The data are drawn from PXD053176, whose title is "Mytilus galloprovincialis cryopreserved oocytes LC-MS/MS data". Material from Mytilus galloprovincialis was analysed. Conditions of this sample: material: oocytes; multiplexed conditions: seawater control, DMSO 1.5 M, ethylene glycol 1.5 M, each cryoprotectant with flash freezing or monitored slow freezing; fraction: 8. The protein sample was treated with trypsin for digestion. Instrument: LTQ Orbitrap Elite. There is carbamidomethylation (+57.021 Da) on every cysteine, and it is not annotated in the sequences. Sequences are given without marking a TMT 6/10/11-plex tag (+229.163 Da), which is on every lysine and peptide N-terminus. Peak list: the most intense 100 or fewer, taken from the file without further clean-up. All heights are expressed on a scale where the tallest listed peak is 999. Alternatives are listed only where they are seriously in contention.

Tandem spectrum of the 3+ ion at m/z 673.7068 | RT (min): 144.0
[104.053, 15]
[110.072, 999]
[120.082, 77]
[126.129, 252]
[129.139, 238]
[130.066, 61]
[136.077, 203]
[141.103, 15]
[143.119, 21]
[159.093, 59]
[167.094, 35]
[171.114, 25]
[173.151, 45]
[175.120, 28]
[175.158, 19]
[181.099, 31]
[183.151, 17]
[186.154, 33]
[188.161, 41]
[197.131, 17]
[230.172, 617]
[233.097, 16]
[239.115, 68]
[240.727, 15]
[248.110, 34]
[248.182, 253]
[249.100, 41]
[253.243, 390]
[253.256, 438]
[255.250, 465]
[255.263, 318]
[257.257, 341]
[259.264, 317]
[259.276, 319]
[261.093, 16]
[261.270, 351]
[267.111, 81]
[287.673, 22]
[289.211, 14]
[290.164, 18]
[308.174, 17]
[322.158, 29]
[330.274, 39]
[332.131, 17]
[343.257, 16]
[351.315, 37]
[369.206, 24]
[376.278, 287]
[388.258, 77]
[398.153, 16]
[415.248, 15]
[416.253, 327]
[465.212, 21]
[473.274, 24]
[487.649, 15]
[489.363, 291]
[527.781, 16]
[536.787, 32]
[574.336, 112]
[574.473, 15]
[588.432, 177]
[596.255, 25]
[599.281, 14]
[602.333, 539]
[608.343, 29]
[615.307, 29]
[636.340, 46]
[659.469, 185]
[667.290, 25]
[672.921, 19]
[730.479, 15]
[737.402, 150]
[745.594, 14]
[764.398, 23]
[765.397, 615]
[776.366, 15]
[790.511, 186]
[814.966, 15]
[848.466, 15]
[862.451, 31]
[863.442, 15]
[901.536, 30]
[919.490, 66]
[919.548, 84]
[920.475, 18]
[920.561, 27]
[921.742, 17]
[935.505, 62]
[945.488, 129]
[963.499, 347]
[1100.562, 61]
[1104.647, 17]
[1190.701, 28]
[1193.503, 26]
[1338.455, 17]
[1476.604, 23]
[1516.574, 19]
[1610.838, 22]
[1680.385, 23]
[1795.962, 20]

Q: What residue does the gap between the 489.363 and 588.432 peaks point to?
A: They sit 99.069 apart, and that matches valine (V) (residue mass 99.068).

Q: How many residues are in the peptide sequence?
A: Residue count: 12.

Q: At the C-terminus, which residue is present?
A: The residue is lysine (K).

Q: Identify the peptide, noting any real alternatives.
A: WWYPTHEMAVLK (confident)

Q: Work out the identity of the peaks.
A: 110.072 -> immonium H; 230.172 -> whole tag; 765.397 -> b3; 602.333 -> b2; 963.499 -> b5; 416.253 -> b1; 489.363 -> y2; 376.278 -> y1; 126.129 -> reporter; 129.139 -> reporter; 136.077 -> immonium Y; 790.511 -> y5; 659.469 -> y4; 588.432 -> y3; 737.402 -> a3; 945.488 -> b5-H2O; 574.336 -> a2; 919.548 -> y6; 267.111 -> int(HE); 388.258 -> a1; 239.115 -> int(TH); 935.505 -> a5; 1100.562 -> b6; 159.093 -> immonium W; 249.100 -> int(HE-H2O); 862.451 -> b4; 901.536 -> y6-H2O; 615.307 -> b7++; 667.290 -> int(PTHEMA); 171.114 -> int(AV); 596.255 -> int(PTHEM); 143.119 -> int(AV-CO); 465.212 -> int(PTHE); 332.131 -> int(EMA); 233.097 -> int(EM-CO); 261.093 -> int(EM); 398.153 -> int(HEM); 104.053 -> immonium M

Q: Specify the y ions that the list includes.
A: y1, y2, y3, y4, y5 and y6.

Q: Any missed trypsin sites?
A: No, none.

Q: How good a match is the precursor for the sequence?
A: The calculated m/z comes out at 673.7024, for an error of +6.5 ppm.